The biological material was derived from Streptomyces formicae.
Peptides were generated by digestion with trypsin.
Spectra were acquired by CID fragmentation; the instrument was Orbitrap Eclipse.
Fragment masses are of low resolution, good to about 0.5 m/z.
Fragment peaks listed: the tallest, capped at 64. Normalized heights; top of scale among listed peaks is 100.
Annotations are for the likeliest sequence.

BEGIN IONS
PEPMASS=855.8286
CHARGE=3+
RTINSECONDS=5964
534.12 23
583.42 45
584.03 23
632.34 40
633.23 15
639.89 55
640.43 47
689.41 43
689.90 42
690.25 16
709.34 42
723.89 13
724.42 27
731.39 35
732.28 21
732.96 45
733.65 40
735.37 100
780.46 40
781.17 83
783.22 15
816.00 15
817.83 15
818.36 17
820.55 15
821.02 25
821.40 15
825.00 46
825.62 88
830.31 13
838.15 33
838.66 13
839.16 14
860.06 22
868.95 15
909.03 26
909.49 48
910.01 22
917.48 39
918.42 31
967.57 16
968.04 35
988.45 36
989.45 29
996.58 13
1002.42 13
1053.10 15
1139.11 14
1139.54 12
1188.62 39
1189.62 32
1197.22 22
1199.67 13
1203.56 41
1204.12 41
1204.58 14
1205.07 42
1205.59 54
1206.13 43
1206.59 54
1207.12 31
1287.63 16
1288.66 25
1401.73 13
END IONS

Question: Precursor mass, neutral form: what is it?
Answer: The neutral mass is 2564.464 Da, from (m/z − 1.00728) × 3.

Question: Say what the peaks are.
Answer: {"y6": 632.34, "y7": 731.39, "y8": 830.31, "y9": 917.48, "y10": 988.45, "y12": 1188.62, "y13": 1287.63, "b4^2": 534.12, "b5^2": 583.42, "b6^2": 639.89, "b7^2": 689.41, "b8^2": 732.96, "b10^2": 825.00, "b11^2": 868.95, "b13^2": 968.04, "b14^2": 996.58, "b15^2": 1053.10, "b17^2": 1139.11, "b10-H2O^2": 816.00, "b12-H2O^2": 909.03, "a2": 838.66, "y6 13C": 633.23, "y7 13C": 732.28, "y12 13C": 1189.62}

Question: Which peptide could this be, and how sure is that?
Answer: (tmtpro)-EK(tmtpro)EAVLVSLASVVGIGDDR
Confidence: 99%
Other possibilities: nothing close

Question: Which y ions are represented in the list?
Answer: y6, y7, y8, y9, y10, y12 and y13.

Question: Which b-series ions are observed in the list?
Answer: b4, b5, b6, b7, b8, b10, b11, b13, b14, b15 and b17.

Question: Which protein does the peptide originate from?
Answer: GPP34 family phosphoprotein (KY5_7595c, A0A291QMC8), residues 134 to 152.

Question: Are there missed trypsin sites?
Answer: Uncut after K2; total 1.